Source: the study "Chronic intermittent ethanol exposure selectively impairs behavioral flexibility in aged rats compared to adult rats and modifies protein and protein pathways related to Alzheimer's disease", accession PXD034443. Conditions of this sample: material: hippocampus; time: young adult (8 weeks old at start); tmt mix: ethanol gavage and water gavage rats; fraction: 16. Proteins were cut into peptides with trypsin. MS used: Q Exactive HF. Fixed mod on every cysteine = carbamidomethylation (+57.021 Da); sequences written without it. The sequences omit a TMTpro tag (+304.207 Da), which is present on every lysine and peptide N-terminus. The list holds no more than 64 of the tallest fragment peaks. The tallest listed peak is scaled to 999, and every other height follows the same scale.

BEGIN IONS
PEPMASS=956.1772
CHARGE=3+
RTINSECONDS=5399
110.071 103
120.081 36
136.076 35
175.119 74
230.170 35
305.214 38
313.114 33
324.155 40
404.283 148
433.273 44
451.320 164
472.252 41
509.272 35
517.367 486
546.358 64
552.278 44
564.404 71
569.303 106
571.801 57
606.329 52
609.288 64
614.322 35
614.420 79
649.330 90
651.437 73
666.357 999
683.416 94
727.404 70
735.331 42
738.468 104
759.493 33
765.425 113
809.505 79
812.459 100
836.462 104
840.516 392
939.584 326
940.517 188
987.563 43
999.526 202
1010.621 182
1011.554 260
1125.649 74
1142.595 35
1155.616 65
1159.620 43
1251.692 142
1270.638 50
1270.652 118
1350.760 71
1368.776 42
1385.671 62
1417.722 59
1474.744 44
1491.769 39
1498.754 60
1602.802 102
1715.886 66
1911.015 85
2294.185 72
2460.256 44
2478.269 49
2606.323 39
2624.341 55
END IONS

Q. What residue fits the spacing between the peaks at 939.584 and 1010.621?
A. The observed gap, 71.037, agrees with the residue mass of alanine (A), 71.037.

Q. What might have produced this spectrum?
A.
* VLPPEVADGSVIDDGVYAVPPPAER (99%)

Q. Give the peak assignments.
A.
Imm-Y	136.076
y1	175.119
cleaved tag	305.214
int(PPE)	324.155
b1	404.283
y4	472.252
b2	517.367
y5-NH3	552.278
y5	569.303
int(PPEVAD)	609.288
b3	614.420
y6-NH3	649.330
y6	666.357
y7	765.425
y8	836.462
b5	840.516
b6	939.584
y9	999.526
b7	1010.621
b8	1125.649
y11	1155.616
b10-H2O	1251.692
y12	1270.638
b11-H2O	1350.760
b11	1368.776
y13	1385.671
y14	1498.754
Probably mixed in: QLHEQAMQFGQLLTHLDTTQQMMASSLK, charge 4, m/z 956.75; its peaks: y1 451.320, b2 546.358, y2 564.404, y3 651.437, b3 683.416, y4 738.468, y5 809.505, b4 812.459, b5 940.517, b6 1011.554, b7 1142.595, b8 1270.652, b9 1417.722, b10 1474.744, b11 1602.802, b12 1715.886